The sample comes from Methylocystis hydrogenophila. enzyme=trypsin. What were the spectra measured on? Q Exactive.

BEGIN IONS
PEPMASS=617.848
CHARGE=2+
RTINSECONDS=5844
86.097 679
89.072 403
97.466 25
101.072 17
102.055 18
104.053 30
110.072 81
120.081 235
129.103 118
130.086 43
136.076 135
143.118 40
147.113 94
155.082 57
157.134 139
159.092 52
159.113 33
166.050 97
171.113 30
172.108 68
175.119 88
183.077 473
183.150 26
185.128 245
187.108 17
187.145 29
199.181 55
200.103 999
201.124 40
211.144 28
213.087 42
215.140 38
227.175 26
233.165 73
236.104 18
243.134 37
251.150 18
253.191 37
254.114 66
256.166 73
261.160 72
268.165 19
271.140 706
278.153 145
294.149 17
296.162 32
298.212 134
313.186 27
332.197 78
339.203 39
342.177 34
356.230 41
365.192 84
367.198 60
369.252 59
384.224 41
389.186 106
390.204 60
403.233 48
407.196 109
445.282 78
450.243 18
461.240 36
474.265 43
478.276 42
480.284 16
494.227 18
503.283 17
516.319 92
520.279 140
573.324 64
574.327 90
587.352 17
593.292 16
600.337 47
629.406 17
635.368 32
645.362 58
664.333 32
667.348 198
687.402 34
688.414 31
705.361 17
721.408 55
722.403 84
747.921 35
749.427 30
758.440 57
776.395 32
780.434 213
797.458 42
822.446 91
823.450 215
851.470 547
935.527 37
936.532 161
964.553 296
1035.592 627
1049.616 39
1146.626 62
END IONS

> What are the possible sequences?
{"AQAIALFLEMK": "99%"}

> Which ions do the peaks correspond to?
86.10 [L/I immonium]; 101.07 [Q immonium]; 102.06 [E immonium]; 104.05 [M immonium]; 120.08 [F immonium]; 129.10 [y1-H2O]; 130.09 [y1-NH3]; 147.11 [y1]; 172.11 [a2]; 183.08 [b2-NH3]; 200.10 [b2]; 215.14 [LE-CO internal]; 233.17 [LF-CO internal]; 243.13 [LE internal]; 254.11 [b3-NH3]; 256.17 [AIA internal]; 261.16 [LF internal]; 271.14 [b3]; 278.15 [y2]; 313.19 [QAI internal]; 332.20 [ALF internal]; 356.23 [a4]; 367.20 [b4-NH3]; 369.25 [AIAL internal]; 384.22 [b4]; 389.19 [y3-H2O]; 390.20 [FLE internal]; 407.20 [y3]; 445.28 [IALF internal]; 474.27 [y8-NH3 2+]; 503.28 [LFLE internal]; 520.28 [y4]; 573.32 [y10-H2O 2+]; 667.35 [y5]; 780.43 [y6]; 851.47 [y7]; 964.55 [y8]; 1035.59 [y9]; 1146.63 [y10-NH3]
Likely also present: LAILTSLAFGAR, 2+, precursor 616.87. Ions: 175.12 [y1]; 185.13 [b2]; 298.21 [b3]; 450.24 [y4]; 822.45 [y8]; 935.53 [y9]